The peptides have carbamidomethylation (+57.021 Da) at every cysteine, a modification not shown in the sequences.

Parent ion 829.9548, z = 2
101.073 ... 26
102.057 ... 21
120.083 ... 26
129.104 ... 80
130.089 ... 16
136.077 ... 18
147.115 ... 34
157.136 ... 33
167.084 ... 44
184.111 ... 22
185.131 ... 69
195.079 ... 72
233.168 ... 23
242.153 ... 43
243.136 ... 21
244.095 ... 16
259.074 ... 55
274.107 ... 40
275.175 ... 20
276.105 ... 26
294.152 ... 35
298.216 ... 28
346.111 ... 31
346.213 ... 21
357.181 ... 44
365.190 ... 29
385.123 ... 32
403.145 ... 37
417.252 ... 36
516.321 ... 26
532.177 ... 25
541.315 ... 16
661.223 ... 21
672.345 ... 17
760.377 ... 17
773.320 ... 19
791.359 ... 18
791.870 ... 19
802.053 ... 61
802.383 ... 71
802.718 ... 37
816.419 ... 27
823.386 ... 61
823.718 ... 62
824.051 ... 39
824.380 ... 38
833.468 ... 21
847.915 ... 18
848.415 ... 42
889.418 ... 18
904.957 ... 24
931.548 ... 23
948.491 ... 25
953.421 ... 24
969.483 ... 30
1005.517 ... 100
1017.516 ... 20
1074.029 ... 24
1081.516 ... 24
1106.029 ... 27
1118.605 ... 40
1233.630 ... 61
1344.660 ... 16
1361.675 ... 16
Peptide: ALLQDLGDSMVVAAGAK (0.99)
Modified residues: none
Intensity explained: 36%
Cleavages seen: 12 of 16
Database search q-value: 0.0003
Protein: Fatty acid-binding protein DegV (CKN69_04640, A0A7Z8D1B2)
Neutral mass: 1657.895 Da
Interpreted peaks: 147.115: y1 +K, 275.175: y3 +GA, 346.213: y4 +A, 417.252: y5 +A, 516.321: y6 +V, 833.468: y9 +SMV, 948.491: y10 +D, 1005.517: y11 +G, 1118.605: y12 +L, 1233.630: y13 +D, 185.131: b2 +AL, 298.216: b3 +L, 129.104: y1-H2O, 130.089: y1-NH3, 1344.660: y14-NH3, 672.345: y14-H2O 2+, 157.136: a2, 242.153: VAA internal, 357.181: LQD internal, 101.073: immonium Q

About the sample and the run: Sample details: material: bacterial cells; medium: meat simulation medium; time: exponential growth phase. Digestion of the proteins employed trypsin. The instrument was Q Exactive HF-X, and the fragmentation method was HCD.